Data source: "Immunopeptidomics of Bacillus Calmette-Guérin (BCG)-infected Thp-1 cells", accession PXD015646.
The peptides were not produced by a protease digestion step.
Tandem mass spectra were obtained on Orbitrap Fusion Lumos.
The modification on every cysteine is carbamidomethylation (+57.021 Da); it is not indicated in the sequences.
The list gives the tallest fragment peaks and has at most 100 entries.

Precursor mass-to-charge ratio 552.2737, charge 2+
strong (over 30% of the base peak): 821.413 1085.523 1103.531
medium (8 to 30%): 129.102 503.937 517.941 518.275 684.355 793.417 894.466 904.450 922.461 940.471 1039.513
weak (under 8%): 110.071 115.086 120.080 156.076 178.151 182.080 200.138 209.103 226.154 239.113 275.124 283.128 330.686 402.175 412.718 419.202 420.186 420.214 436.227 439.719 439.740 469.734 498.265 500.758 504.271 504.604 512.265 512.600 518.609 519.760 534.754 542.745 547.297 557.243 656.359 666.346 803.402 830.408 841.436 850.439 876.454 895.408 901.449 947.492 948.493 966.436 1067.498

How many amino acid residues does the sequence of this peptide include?
Peptide length = 8 residues.

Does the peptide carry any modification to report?
No modifications to list.

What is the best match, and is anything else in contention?
FDRKHHTY
Posterior probability: 99%

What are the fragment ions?
182.08: y1; 283.13: y2; 420.19: y3; 557.24: y4; 841.44: y6; 419.20: b3; 547.30: b4; 684.36: b5; 821.41: b6; 922.46: b7; 469.73: y7-H2O++; 402.18: b3-NH3; 666.35: b5-H2O; 803.40: b6-H2O; 904.45: b7-H2O; 656.36: a5; 793.42: a6; 894.47: a7; 1103.53: parent; 110.07: imm. H; 120.08: imm. F

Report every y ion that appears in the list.
y1, y2, y3, y4 and y6.